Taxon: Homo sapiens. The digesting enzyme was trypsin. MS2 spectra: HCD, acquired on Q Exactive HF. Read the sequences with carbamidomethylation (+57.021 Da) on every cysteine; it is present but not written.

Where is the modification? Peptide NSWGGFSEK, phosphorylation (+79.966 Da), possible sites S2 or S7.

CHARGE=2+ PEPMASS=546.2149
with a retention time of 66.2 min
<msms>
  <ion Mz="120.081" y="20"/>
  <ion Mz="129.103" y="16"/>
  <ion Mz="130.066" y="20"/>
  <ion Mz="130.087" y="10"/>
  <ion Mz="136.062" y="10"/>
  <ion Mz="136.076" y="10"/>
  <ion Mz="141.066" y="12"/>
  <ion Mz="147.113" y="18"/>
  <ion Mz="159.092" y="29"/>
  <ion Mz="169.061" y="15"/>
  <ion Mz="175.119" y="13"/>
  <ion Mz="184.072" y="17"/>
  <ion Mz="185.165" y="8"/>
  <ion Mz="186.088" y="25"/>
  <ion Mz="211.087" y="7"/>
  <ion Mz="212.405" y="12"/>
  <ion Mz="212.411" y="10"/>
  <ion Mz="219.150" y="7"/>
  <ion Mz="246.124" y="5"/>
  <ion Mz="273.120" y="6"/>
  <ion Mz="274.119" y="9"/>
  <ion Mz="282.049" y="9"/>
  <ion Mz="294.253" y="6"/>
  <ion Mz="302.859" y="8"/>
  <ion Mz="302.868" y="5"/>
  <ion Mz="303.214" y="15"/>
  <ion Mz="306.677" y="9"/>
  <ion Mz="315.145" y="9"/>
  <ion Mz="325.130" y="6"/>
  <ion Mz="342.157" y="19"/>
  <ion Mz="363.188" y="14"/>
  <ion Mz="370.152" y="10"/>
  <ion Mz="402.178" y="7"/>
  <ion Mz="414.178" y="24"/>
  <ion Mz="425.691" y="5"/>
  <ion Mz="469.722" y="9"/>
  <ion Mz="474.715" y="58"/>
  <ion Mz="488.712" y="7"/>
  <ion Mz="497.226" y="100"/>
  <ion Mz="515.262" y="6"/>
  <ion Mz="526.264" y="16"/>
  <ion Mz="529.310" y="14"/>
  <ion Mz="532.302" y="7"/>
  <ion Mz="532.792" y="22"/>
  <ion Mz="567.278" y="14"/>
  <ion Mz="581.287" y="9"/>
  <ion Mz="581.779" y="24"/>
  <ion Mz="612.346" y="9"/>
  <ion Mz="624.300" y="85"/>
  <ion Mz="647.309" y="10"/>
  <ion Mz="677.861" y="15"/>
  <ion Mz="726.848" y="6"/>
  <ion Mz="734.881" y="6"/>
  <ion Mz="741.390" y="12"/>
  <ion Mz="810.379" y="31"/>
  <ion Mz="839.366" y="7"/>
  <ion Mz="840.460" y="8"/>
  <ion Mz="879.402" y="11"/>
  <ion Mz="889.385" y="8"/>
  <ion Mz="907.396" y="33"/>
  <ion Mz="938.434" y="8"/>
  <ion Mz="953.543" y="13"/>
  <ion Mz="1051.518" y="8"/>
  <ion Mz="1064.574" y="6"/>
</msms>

S2, not S7, is consistent with y5 at 567.278, y6 at 624.300 and y7 at 810.379. Modification site S2, peptide NS[Phospho]WGGFSEK.

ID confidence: almost certain, 99%
Annotation: 120.081 imm F, 129.103 y1-H2O, 130.087 y1-NH3, 147.113 y1, 159.092 imm W, 184.072 b2-H3PO4, 282.049 b2, 363.188 y3, 370.152 b3-H3PO4, 497.226 precursor-H3PO4^2+, 567.278 y5, 624.300 y6, 810.379 y7, 879.402 y8-H3PO4